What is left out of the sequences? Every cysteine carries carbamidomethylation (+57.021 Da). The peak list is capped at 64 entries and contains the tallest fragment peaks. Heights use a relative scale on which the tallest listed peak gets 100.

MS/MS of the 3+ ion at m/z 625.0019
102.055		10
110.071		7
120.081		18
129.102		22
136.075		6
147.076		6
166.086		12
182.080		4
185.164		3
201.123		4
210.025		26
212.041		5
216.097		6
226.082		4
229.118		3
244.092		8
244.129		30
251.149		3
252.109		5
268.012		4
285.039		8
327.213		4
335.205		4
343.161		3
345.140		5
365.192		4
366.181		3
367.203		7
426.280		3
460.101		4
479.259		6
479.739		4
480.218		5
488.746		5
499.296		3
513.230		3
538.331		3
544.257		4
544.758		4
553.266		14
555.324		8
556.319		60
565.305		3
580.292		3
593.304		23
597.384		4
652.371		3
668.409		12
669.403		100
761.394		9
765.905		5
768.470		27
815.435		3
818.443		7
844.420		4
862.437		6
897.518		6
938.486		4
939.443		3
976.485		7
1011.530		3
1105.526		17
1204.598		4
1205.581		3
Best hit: IDIHNPATNEVIGRVPQ [confident, 99%]
Calculated mass: 1871.9854 Da; Share of listed intensity explained: 71%; Protein match: Methylmalonate-semialdehyde/malonate-semialdehyde dehydrogenase [acylating], mitochondrial (ALDH6A1, Q02252); Position in protein: 57-73; Species: Homo sapiens; Observed mass: 1871.984 Da; Specificity: one end was not made by the enzyme
Fragment assignments: 102.055 = Imm-E | 110.071 = Imm-H | 147.076 = y_1 | 201.123 = a_2 | 216.097 = int. TN | 226.082 = int. NE-18 | 229.118 = b_2 | 244.092 = int. NE | 244.129 = y_2 | 251.149 = int. IH | 252.109 = int. HN | 327.213 = int. IGR | 335.205 = y_6^2 | 343.161 = int. NEV | 345.140 = int. TNE | 365.192 = int. IHN | 426.280 = int. VIGR | 479.259 = b_4 | 479.739 = b_9-18^2 | 480.218 = int. DIHN | 488.746 = b_9^2 | 499.296 = y_4 | 513.230 = int. PATNE | 544.257 = b_10-18^2 | 544.758 = b_10-17^2 | 553.266 = b_10^2 | 556.319 = y_5 | 565.305 = a_5 | 593.304 = b_5 | 652.371 = y_6-17 | 669.403 = y_6 | 761.394 = b_7 | 765.905 = b_14^2 | 768.470 = y_7 | 815.435 = b_15^2 | 862.437 = b_8 | 897.518 = y_8 | 976.485 = b_9 | 1105.526 = b_10 | 1204.598 = b_11

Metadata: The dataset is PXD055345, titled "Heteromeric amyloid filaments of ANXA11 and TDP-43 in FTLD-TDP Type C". The sample material stems from Homo sapiens. Proteins were proteolysed with chymotrypsin. Measured on Q Exactive Plus (HCD).